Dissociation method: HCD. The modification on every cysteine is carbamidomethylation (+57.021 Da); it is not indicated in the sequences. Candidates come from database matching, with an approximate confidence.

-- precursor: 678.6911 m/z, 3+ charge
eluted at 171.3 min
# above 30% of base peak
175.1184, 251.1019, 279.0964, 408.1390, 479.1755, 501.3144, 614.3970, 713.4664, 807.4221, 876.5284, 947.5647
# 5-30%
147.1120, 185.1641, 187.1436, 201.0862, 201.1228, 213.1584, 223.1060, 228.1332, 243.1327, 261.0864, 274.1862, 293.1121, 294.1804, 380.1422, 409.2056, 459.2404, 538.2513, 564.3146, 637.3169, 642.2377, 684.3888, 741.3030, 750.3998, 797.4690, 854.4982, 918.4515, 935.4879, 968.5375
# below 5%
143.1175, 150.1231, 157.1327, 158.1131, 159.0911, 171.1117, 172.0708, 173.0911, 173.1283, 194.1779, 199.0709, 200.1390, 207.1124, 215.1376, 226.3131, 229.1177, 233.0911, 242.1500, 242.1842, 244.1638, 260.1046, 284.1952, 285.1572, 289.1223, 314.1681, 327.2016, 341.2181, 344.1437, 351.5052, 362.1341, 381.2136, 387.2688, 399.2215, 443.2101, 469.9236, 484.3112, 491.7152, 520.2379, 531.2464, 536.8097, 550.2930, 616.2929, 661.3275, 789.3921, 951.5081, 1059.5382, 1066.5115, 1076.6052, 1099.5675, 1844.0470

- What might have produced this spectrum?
  RPNDPKSYEAYVLNIVR
Confidence in the match: probable, 90%

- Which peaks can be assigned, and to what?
  876.5284 y7
614.3970 y5
713.4664 y6
947.5647 y8
501.3144 y4
175.1184 y1
274.1862 y2
380.1422 internal SYE
387.2688 y3
1076.6052 y9
341.2181 internal LNI
362.1341 internal SYE-H2O
327.2016 internal VLN
Probably co-isolated: LKLEAELGNMQGLVEDFK (3+, m/z 678.69): y1 147.1120, b2 242.1842, y2 294.1804, y3 409.2056, b4 484.3112, y4 538.2513, y5 637.3169, b6 684.3888, y6 750.3998, b7 797.4690, y7 807.4221, b8 854.4982, b9 968.5375